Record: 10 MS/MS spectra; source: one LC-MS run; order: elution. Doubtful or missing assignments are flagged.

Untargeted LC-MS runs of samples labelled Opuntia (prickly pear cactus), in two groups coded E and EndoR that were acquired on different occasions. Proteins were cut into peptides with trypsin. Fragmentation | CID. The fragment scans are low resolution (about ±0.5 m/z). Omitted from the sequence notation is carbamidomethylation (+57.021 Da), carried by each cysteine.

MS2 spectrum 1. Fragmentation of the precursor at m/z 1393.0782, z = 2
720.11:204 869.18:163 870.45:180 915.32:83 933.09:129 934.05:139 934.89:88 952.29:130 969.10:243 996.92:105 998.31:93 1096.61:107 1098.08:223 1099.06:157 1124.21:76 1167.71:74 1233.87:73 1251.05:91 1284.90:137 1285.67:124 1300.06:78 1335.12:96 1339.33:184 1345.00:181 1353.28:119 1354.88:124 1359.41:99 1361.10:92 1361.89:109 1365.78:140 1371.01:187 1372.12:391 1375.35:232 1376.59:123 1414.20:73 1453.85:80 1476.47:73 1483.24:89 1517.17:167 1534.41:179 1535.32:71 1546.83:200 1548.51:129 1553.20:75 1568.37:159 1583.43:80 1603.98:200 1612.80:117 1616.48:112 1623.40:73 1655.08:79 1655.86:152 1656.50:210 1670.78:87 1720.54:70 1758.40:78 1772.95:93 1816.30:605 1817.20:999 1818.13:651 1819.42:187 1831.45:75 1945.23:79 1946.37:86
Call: SETGGYGSTEPGQYGSETGGYGSTEGNR, 0.35
Neutral mass: 2784.142 Da
Fragment annotation:
* 720.11 = y7
* 1098.08 = y11
* 1534.41 = y15
* 1816.30 = y18
* 1284.90 = y26²⁺
* 969.10 = b10
* 1251.05 = b13
* 1414.20 = b14
* 1353.28 = y14-H2O
* 1099.06 = y11 M+1
* 1535.32 = y15 M+1

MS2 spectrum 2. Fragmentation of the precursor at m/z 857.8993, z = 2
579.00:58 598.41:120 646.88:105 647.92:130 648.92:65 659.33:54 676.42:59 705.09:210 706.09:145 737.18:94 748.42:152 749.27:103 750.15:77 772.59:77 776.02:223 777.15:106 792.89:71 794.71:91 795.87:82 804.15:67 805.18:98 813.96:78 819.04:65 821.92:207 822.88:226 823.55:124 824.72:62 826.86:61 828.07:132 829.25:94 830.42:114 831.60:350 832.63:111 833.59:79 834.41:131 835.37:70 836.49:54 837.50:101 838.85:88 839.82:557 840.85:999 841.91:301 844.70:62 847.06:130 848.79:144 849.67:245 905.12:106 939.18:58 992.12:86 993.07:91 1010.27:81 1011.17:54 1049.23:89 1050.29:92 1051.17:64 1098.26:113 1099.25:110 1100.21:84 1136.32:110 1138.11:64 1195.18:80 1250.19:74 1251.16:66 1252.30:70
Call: AFFVNSGSEAN[Deamidated]DTQVK, 0.60; AFFVNSGSEANDTQ[Deamidated]VK, 0.35
Neutral mass: 1713.784 Da
Fragment annotation for the leading candidate:
* 776.02 = y7
* 905.12 = y8
* 1049.23 = y10
* 1136.32 = y11
* 1250.19 = y12
* 579.00 = b5
* 939.18 = b9
* 1010.27 = b10
* 705.09 = y6 or b7-H2O
* 992.12 = y9 or b10-H2O
* 848.79 = parent-H2O²⁺
* 777.15 = y7 M+1
* 1011.17 = b10 M+1
* 1251.16 = y12 M+1

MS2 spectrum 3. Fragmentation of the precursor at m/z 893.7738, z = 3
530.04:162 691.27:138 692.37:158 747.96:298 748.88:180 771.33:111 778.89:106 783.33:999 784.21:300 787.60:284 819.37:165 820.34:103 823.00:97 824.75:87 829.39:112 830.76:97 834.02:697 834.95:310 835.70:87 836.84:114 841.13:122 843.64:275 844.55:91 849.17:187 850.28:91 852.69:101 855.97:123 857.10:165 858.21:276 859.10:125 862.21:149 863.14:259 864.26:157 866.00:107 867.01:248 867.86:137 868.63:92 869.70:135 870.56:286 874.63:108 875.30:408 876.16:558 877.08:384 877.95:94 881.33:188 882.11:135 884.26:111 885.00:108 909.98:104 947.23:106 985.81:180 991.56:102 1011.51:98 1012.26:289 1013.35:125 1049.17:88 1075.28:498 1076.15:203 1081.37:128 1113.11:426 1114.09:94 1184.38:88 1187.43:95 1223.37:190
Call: HEEELAPPEHIVLATPQQEPAGATN selected as M+1, 0.85
Formula: C116H180N32O41; Theoretical neutral mass: 2677.2984 Da; Explained intensity: 31%; Neutral mass: 2678.300 Da (M+1 peak)
Fragment annotation:
* 530.04 = y6
* 1012.26 = y10
* 1113.11 = y11
* 1184.38 = y12
* 747.96 = b13²⁺
* 783.33 = b14²⁺
* 834.02 = b15²⁺
* 1075.28 = b19²⁺
* 1187.43 = b22²⁺
* 691.27 = b12²⁺ or b6-H2O
* 1013.35 = y10 M+1
* 1114.09 = y11 M+1

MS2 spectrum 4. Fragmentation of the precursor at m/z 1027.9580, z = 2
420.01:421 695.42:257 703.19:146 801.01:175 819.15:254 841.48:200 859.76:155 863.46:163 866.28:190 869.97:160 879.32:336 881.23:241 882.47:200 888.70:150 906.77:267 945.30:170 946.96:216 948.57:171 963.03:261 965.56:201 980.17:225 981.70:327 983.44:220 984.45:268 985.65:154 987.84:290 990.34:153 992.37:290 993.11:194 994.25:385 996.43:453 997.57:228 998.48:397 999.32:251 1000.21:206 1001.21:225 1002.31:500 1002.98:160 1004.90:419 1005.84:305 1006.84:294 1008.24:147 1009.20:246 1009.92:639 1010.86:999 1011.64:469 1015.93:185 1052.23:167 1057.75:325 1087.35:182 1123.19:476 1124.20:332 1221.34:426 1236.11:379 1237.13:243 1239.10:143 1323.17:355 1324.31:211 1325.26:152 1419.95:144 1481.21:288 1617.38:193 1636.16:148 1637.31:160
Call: Q[Deamidated]LDSESASLCDDSLISADK, 0.50
Neutral mass: 2053.901 Da
Fragment annotation:
* 420.01 = y4
* 963.03 = y9
* 1123.19 = y10
* 1236.11 = y11
* 1323.17 = y12
* 1481.21 = y14
* 906.77 = y17²⁺
* 819.15 = b8
* 801.01 = b8-H2O
* 1617.38 = b15-H2O
* 1124.20 = y10 M+1
* 1237.13 = y11 M+1
* 1324.31 = y12 M+1

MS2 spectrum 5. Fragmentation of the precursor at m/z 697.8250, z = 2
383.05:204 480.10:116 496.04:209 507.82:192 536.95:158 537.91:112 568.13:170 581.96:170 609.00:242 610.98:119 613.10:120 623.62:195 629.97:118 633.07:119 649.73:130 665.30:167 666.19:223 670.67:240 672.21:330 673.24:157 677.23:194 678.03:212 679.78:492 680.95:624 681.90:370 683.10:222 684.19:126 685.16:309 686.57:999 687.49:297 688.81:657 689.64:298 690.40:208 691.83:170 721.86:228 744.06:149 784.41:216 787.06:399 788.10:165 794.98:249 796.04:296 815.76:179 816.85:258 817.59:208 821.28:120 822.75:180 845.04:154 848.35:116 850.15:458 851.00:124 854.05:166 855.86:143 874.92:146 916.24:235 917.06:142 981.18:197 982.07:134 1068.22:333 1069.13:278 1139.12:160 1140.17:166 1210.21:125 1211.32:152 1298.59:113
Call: PSAASWWMTTEK, 0.85
Formula: C63H91N15O19S; Theoretical neutral mass: 1393.6336 Da; Mass error: +1.3 ppm; Explained intensity: 17%; Neutral mass: 1393.635 Da
Fragment annotation:
* 609.00 = y5
* 794.98 = y6
* 981.18 = y7
* 1068.22 = y8
* 1139.12 = y9
* 1210.21 = y10
* 581.96 = b6-H2O
* 688.81 = parent-H2O²⁺
* 982.07 = y7 M+1
* 1069.13 = y8 M+1

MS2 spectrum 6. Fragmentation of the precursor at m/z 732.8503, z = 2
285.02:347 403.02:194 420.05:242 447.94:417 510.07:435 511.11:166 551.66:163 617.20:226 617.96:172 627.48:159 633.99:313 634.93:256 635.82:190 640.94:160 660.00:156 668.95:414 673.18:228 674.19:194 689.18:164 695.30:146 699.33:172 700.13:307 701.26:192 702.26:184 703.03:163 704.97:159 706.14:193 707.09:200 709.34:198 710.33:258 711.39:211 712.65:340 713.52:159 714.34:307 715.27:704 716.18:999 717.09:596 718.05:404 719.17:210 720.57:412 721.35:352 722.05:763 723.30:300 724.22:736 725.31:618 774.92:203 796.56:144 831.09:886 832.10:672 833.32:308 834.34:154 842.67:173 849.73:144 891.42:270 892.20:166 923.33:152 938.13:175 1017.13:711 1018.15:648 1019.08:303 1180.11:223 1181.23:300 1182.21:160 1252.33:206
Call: VNAYWTGYFTSR, 0.40
Neutral mass: 1463.686 Da
Fragment annotation:
* 510.07 = y4
* 673.18 = y5
* 831.09 = y7
* 1017.13 = y8
* 1180.11 = y9
* 285.02 = b3
* 447.94 = b4
* 633.99 = b5
* 938.13 = b8-NH3
* 420.05 = a4
* 617.20 = b5-NH3 or y10-H2O²⁺
* 511.11 = y4 M+1

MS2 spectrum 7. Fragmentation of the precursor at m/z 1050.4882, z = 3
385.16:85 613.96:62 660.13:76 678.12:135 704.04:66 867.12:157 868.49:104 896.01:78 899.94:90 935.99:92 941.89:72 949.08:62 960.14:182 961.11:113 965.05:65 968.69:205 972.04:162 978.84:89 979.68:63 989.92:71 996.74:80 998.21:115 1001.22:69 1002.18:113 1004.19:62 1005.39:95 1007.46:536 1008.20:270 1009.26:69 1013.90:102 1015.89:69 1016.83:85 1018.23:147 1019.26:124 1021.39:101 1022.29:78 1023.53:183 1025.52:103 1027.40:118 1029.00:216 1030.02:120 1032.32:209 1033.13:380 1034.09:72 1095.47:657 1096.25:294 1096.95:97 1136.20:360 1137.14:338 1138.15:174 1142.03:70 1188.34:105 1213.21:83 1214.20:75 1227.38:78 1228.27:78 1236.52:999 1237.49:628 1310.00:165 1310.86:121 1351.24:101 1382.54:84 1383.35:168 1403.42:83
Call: SGAEWM[Oxidation]PGQPRPPYLDGSAPGDYGFDPLR, 0.90
Formula: C141H201N37O44S; Theoretical neutral mass: 3148.4349 Da; Mass error: +2.5 ppm; Explained intensity: 48%; Neutral mass: 3148.443 Da
Fragment annotation:
* 385.16 = y3
* 867.12 = y7
* 1136.20 = y10
* 1351.24 = y13
* 968.69 = y18²⁺
* 1095.47 = y20²⁺
* 1188.34 = y22²⁺
* 1236.52 = y23²⁺
* 1310.00 = y24²⁺
* 1403.42 = y25²⁺
* 978.84 = y26³⁺
* 678.12 = b6
* 960.14 = b9
* 1213.21 = b11
* 899.94 = b16²⁺
* 972.04 = b18²⁺
* 1007.46 = b19²⁺
* 1142.03 = b22²⁺
* 1383.35 = b26²⁺
* 1227.38 = y23-H2O²⁺
* 660.13 = b6-H2O
* 998.21 = b19-H2O²⁺
* 1021.39 = y28³⁺ or y9-H2O
* 961.11 = b9 M+1
* 1214.20 = b11 M+1

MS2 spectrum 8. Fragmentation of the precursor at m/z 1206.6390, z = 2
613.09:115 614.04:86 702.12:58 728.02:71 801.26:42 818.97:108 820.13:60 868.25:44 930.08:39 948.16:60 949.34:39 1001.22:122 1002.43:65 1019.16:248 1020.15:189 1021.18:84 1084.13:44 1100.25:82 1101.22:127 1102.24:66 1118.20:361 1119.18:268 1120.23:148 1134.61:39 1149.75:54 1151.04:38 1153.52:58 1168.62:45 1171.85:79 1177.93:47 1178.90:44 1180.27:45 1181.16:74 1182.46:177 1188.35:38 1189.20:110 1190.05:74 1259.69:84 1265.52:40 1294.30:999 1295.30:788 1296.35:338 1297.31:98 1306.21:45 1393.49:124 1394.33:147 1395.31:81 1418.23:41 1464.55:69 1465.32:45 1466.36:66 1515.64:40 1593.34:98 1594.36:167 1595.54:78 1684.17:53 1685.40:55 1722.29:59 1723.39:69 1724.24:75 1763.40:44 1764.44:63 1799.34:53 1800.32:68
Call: SYADVIAVEAVPIDQIDPAAVQK, 0.75
Neutral mass: 2411.263 Da
Fragment annotation:
* 613.09 = y6
* 728.02 = y7
* 1084.13 = y10
* 1294.30 = y12
* 1393.49 = y13
* 1464.55 = y14
* 818.97 = b8
* 948.16 = b9
* 1019.16 = b10
* 1118.20 = b11
* 1180.27 = y11-NH3
* 702.12 = b7-H2O
* 801.26 = b8-H2O
* 930.08 = b9-H2O
* 1001.22 = b10-H2O
* 1100.25 = b11-H2O
* 820.13 = b8 M+1
* 949.34 = b9 M+1
* 1020.15 = b10 M+1
* 1119.18 = b11 M+1
* 1295.30 = y12 M+1

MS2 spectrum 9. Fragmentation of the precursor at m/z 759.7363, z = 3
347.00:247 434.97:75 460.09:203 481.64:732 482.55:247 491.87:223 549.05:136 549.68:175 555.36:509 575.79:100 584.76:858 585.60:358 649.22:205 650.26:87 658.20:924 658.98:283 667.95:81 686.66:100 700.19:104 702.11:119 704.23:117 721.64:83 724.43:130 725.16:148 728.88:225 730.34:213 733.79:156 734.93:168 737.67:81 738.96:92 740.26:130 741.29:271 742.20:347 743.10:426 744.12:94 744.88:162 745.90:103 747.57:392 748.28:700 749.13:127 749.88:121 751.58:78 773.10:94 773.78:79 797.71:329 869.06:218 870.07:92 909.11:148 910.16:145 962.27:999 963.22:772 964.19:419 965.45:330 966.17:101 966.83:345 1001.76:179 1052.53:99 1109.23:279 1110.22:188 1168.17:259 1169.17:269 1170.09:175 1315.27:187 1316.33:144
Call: QIEQWLALDAFPYELIATR, 0.90
Formula: C107H161N25O30; Theoretical neutral mass: 2276.1841 Da; Mass error: +1.3 ppm; Explained intensity: 49%; Neutral mass: 2276.187 Da
Fragment annotation:
* 347.00 = y3
* 460.09 = y4
* 702.11 = y6
* 962.27 = y8
* 481.64 = y8²⁺
* 1109.23 = y9
* 555.36 = y9²⁺
* 740.26 = y13²⁺
* 869.06 = b7
* 434.97 = b7²⁺
* 549.05 = b9²⁺
* 1168.17 = b10
* 584.76 = b10²⁺
* 1315.27 = b11
* 658.20 = b11²⁺
* 909.11 = b15²⁺
* 966.17 = b16²⁺
* 1001.76 = b17²⁺
* 667.95 = b5-NH3
* 649.22 = b11-H2O²⁺
* 870.07 = b7 M+1
* 963.22 = y8 M+1
* 1110.22 = y9 M+1
* 1316.33 = b11 M+1

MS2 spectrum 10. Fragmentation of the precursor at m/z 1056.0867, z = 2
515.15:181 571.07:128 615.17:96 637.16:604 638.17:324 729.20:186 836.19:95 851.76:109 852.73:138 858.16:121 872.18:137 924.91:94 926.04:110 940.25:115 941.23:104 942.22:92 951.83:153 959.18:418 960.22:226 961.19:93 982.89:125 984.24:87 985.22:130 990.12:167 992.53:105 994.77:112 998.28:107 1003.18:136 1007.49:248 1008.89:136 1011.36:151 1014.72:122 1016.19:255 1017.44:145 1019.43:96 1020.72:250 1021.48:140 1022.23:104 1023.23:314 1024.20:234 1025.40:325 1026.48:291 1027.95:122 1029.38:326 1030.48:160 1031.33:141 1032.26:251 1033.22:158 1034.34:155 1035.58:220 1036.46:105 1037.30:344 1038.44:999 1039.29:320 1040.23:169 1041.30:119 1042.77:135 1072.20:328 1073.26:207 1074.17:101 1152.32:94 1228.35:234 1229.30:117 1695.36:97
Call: GGEGDVGQRIRDEILVIQR selected as M+1, 0.35
Neutral mass: 2110.159 Da (M+1 peak)
Fragment annotation:
* 515.15 = b6 or y4